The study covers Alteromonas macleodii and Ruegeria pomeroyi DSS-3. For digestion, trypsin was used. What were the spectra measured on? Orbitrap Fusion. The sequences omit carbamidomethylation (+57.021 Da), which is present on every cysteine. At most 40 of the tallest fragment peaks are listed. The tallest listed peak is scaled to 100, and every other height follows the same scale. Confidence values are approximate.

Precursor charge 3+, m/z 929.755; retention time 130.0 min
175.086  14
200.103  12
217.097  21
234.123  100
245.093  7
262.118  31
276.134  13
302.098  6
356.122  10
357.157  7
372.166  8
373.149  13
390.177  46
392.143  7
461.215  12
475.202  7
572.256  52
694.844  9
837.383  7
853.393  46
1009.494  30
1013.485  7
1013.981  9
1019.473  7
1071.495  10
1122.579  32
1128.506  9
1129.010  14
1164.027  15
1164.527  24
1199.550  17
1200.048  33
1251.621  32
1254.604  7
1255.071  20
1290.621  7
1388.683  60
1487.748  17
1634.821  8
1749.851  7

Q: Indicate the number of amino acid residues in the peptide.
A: Number of residues: 24.

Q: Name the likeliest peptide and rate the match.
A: NFQAADDFEDFVHELRPPSPPTEE (very strong, 99%)

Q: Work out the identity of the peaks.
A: {"y4": 475.20, "y5": 572.26, "y8": 853.39, "y9": 1009.49, "y10": 1122.58, "y11": 1251.62, "y12": 1388.68, "y12++": 694.84, "y13": 1487.75, "y14": 1634.82, "y15": 1749.85, "y17++": 1013.49, "y19++": 1128.51, "y20++": 1164.03, "y21++": 1199.55, "b2": 262.12, "b3": 390.18, "b4": 461.22, "y22-NH3++": 1255.07, "b2-NH3": 245.09, "b3-H2O": 372.17, "b3-NH3": 373.15, "a2": 234.12, "internal-QA": 200.10, "internal-FQ": 276.13, "internal-ADD": 302.10, "internal-DFE": 392.14, "y17++ 13C": 1013.98, "y19++ 13C": 1129.01, "y20++ 13C": 1164.53, "y21++ 13C": 1200.05}

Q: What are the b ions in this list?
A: b2, b3 and b4.

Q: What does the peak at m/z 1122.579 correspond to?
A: m/z 1122.579 is y10: the last 10 residues (LRPPSPPTEE), charge 1+.

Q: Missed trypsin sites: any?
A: Missed sites: 0.